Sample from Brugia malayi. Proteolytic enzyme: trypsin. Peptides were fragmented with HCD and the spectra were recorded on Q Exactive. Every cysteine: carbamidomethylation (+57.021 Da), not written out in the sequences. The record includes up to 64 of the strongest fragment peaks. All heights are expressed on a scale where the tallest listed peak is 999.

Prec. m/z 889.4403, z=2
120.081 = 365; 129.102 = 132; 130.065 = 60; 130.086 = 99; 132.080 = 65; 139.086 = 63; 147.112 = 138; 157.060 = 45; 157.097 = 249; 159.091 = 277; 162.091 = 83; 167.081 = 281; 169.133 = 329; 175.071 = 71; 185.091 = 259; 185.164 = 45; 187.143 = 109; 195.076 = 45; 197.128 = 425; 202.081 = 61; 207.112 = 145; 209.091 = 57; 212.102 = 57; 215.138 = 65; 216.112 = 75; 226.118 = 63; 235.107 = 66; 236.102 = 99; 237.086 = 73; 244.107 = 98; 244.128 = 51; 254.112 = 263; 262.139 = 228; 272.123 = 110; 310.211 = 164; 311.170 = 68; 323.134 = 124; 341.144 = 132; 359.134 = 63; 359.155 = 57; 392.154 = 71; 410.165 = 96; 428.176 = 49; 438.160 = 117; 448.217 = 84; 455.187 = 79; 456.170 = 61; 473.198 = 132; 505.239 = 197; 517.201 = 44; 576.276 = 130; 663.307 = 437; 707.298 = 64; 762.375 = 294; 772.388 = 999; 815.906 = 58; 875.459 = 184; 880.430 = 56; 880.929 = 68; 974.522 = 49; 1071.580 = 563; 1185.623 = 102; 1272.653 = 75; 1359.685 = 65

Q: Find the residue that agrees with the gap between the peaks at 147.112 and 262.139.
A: The residue mass of aspartate (D) is 115.027, which matches the gap of 115.027.

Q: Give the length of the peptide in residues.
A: Number of residues: 17.

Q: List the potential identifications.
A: {"FSPSSSNPVIVSAGWDK": "99%"}

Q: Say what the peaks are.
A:
immonium F 120.081
y1-H2O 129.102
y1-NH3 130.086
y1 147.112
internal SS-H2O 157.060
internal SP-CO 157.097
immonium W 159.091
internal SP-H2O 167.081
internal PV-CO 169.133
internal SS 175.071
internal SP 185.091
internal PV 197.128
internal SN 202.081
a2 207.112
internal NP 212.102
internal GW-CO 216.112
b2 235.107
internal GW 244.107
y2-H2O 244.128
internal SPS-H2O 254.112
y2 262.139
internal SPS 272.123
internal PVI 310.211
internal NPV 311.170
internal GWD 359.134
internal SPSS 359.155
y3 448.217
internal PSSSN 473.198
y4 505.239
y5 576.276
y6 663.307
b7 707.298
y7 762.375
y15^2 772.388
y16^2 815.906
y8 875.459
precursor-H2O^2 880.430
precursor-NH3^2 880.929
y9 974.522
y10 1071.580
y11 1185.623
y12 1272.653
y13 1359.685

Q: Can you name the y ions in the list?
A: y1, y2, y3, y4, y5, y6, y7, y8, y9, y10, y11, y12, y13, y15 and y16.

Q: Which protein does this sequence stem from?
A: Small ribosomal subunit protein RACK1 (bma-rack-1, A0A0K0IYK9), residues 163 to 179.

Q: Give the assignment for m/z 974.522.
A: For m/z 974.522, the assignment is y9: the last 9 residues (VIVSAGWDK), charge 1+.

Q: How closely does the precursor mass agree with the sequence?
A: The theoretical value, m/z 889.4414, yields a relative error of -1.2 ppm.